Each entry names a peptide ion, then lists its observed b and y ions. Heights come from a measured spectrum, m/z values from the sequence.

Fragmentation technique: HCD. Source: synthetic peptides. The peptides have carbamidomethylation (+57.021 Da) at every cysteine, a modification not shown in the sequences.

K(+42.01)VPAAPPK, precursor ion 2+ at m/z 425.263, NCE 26
147.1128 / 1 y1
244.1656 / 3 y2
270.1812 / 23 b2
290.6763 / 17 y6++
341.2183 / 37 y3
412.2554 / 6 y4
483.2926 / 2 y5
509.3082 / 2 b5
580.3453 / 100 y6
679.4138 / 2 y7

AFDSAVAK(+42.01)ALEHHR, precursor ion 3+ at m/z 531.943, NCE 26
175.1190 / 2 y1
219.1128 / 10 b2
312.1779 / 3 y2
334.1397 / 4 b3
421.1718 / 1 b4
449.2368 / 3 y3
466.7567 / 2 y7++
502.2752 / 10 y8++
551.8094 / 15 y9++
578.2794 / 2 y4
587.3280 / 10 y10++
630.8440 / 27 y11++
688.3575 / 100 y12++
691.3634 / 3 y5
761.8917 / 12 y13++
762.4006 / 7 y6
932.5061 / 2 y7
1003.5432 / 4 y8

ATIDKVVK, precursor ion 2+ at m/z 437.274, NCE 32
147.1128 / 41 y1
173.0921 / 42 b2
246.1812 / 21 y2
294.6894 / 2 y5++
345.2496 / 16 y3
351.2314 / 27 y6++
401.2031 / 6 b4
401.7553 / 49 y7++
473.3446 / 32 y4
529.2980 / 5 b5
588.3715 / 100 y5
628.3665 / 22 b6
701.4556 / 95 y6
727.4349 / 6 b7
802.5033 / 19 y7